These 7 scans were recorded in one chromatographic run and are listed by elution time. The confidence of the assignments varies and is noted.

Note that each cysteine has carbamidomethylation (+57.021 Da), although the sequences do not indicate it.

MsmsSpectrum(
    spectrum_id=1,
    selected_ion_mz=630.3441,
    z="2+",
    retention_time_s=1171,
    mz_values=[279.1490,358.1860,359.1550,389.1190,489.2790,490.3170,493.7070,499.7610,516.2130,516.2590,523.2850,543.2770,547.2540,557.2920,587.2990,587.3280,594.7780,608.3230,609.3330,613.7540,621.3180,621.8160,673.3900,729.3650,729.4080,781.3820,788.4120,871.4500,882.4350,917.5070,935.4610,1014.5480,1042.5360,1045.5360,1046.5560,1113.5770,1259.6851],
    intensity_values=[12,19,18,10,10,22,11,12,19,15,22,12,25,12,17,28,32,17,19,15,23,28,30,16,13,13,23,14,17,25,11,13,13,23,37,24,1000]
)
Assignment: TIEKN[Deamidated]GLDAVAK (prob. 0.65)
Assignments:
- precursor, 1259.6851
- y7, 673.3900
- b11, 1113.5770
- y10, 1045.5360
- y8, 788.4120
- y10^2+, 523.2850
- b5, 587.2990
- b10, 1042.5360
- a10, 1014.5480
- b11^2+, 557.2920

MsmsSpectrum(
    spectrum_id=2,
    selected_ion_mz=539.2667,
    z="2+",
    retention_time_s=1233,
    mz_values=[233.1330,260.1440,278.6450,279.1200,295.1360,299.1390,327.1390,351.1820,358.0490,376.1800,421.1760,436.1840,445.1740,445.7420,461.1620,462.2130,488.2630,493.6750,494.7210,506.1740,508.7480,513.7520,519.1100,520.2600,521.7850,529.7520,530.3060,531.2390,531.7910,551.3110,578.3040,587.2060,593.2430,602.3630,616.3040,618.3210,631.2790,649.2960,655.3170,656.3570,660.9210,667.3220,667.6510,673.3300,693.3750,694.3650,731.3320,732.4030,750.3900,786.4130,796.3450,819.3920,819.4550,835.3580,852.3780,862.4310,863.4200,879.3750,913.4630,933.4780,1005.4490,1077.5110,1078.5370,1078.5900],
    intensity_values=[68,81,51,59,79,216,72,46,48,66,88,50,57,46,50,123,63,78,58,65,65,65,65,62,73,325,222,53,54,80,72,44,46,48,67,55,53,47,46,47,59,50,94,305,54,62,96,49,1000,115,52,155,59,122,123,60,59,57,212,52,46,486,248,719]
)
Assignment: YYGYGGQIR picked at isotope +1 (prob. 0.98)
Elemental formula: C50H69N13O14
Assignments:
- y7, 750.3900
- precursor-H2O^2+, 529.7520
- y5, 530.3060
- a2, 299.1390
- y8, 913.4630
- b2, 327.1390
- y6, 693.3750

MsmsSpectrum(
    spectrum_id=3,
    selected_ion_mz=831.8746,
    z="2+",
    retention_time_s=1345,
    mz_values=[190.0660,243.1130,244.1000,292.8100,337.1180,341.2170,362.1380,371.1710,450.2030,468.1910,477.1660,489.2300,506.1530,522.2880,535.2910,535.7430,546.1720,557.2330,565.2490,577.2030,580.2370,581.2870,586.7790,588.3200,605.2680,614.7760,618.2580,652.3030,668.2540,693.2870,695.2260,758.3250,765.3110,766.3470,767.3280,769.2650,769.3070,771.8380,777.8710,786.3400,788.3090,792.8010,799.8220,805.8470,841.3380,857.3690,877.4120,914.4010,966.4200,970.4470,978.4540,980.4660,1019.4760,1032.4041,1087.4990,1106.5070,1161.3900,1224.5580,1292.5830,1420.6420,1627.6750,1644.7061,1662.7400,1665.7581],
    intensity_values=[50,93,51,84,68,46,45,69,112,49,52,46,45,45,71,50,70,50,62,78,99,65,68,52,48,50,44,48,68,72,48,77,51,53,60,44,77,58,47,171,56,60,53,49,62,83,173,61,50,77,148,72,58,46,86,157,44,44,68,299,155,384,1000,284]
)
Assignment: NQQDAQTAINEMN[Deamidated]GK (prob. 0.80)
Assignments:
- precursor, 1662.7400
- y13, 1420.6420
- y8, 877.4120
- b7, 786.3400
- y10, 1106.5070
- y9, 978.4540
- y4, 450.2030
- b2, 243.1130
- b8, 857.3690
- b7-NH3, 769.3070
- b9, 970.4470
- y6, 693.2870
- b3, 371.1710
- b6-NH3, 668.2540
- y12, 1292.5830
- y14-NH3^2+, 766.3470
- b5, 557.2330
- b4-H2O, 468.1910

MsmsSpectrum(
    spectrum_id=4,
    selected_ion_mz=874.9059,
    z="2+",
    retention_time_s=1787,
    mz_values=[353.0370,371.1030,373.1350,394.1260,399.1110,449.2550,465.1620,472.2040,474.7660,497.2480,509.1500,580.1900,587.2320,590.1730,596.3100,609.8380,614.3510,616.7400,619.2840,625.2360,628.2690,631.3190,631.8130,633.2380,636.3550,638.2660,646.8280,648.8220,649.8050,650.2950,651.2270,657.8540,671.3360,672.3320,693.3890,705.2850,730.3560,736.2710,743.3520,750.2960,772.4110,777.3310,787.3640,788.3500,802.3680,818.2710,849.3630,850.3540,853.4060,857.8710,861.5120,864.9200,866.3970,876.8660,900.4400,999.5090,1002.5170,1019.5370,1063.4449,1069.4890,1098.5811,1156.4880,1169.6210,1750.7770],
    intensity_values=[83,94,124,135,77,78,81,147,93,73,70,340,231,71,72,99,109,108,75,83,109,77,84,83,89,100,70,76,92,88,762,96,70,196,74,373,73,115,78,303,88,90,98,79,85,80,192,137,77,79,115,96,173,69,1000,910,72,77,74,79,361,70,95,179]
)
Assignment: YDDN[Deamidated]AAVVIDQEGNPK (prob. 0.99)
Elemental formula: C74H113N19O30
Organism: Arabidopsis thaliana
Assignments:
- y8, 900.4400
- y9, 999.5090
- b6, 651.2270
- y10, 1098.5811
- b5, 580.1900
- b7, 750.2960
- y6, 672.3320
- b8, 849.3630
- precursor-NH3^2+, 866.3970
- b3, 394.1260
- DQE internal, 373.1350
- y7, 787.3640
- y11, 1169.6210
- b4, 509.1500

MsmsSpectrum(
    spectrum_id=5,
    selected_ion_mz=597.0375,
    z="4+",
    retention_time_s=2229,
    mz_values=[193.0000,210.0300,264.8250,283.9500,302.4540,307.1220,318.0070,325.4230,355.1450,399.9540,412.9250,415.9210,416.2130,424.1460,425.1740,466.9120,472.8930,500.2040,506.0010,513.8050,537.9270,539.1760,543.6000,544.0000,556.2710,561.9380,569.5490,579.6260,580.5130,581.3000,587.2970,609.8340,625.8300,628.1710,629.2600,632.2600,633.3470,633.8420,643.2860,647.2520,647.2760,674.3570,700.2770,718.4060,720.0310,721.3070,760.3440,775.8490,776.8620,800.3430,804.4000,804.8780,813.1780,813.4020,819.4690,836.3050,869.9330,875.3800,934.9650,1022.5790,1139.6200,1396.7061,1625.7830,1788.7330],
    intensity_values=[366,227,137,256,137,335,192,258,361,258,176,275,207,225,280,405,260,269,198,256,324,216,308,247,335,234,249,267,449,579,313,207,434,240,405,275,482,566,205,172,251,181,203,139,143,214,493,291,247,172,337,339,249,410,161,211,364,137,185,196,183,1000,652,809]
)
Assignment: TSQNSELNN[Deamidated]MQDLVEDYKKK (prob. 0.35); else TSQNSELN[Deamidated]NMQDLVEDYKKK (prob. 0.30)
The doubt is over which residue is modified.
Assignments, taking the likeliest candidate:
- y11, 1396.7061
- y13, 1625.7830
- b7, 760.3440
- y10^2+, 633.3470
- y13^2+, 813.4020
- b6-H2O, 629.2600
- y14^2+, 869.9330
- y13-NH3^2+, 804.8780
- y13-H2O^2+, 804.4000
- b5-H2O, 500.2040
- y8, 1022.5790
- b6, 647.2520

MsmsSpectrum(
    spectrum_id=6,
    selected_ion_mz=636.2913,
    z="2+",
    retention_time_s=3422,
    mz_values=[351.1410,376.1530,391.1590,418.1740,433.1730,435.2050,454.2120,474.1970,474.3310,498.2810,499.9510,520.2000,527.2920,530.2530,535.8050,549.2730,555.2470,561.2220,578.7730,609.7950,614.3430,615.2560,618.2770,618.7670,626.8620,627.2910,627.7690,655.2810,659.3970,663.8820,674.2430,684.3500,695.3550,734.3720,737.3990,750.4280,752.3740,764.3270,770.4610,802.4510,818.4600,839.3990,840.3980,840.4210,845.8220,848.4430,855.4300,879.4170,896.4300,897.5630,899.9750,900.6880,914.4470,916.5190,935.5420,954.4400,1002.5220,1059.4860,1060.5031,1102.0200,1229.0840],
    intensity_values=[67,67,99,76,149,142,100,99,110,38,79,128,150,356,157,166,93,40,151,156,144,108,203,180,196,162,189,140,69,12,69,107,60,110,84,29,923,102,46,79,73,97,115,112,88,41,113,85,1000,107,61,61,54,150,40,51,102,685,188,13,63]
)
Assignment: [Delta:H(2)C(2)]-DAYGSGLFEMR (prob. 0.90)
Assignments:
- y8, 896.4300
- y6, 752.3740
- y9, 1059.4860
- y9^2+, 530.2530
- precursor-NH3^2+, 627.7690
- precursor-H2O^2+, 627.2910
- b4, 433.1730
- y3, 435.2050
- b5, 520.2000
- y6-H2O, 734.3720
- y7, 839.3990
- y8-NH3, 879.4170
- y3-NH3, 418.1740
- b3, 376.1530
- y5, 695.3550

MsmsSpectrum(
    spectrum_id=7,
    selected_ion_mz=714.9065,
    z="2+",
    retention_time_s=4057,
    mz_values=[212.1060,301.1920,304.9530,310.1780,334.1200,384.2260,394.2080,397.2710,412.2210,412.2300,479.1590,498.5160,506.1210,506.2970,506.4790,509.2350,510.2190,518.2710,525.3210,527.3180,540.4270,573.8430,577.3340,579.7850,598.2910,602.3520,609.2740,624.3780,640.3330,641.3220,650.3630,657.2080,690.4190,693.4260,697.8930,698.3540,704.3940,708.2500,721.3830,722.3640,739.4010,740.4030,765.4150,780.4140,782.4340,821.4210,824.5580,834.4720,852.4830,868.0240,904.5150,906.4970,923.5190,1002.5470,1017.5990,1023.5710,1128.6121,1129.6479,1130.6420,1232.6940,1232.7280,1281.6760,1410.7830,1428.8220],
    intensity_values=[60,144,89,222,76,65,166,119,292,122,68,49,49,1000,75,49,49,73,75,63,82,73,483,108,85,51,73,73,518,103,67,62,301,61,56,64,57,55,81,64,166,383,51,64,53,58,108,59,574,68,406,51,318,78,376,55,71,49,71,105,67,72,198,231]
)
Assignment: [Delta:H(2)C(2)]-LGSQLDVLAPVKY (prob. 0.60)
Assignments:
- y4, 506.2970
- b8, 852.4830
- b6, 640.3330
- y5, 577.3340
- y8, 904.5150
- y9, 1017.5990
- b9, 923.5190
- y6, 690.4190
- b4, 412.2210
- y2, 310.1780
- b4-H2O, 394.2080
- b7, 739.4010
- y11, 1232.6940
- b7-H2O, 721.3830
- b12^2+, 624.3780
- a4, 384.2260
- b7-NH3, 722.3640
- b8-H2O, 834.4720
- b9-NH3, 906.4970

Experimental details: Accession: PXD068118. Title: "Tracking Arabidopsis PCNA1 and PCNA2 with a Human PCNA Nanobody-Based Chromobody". The origin of the sample is Arabidopsis thaliana. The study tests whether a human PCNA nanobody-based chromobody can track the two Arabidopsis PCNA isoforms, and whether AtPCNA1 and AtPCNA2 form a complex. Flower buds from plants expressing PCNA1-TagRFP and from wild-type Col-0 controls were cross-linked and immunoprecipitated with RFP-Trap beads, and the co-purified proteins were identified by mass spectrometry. The enzyme used for digestion was trypsin. Data were collected on timsTOF Pro 2.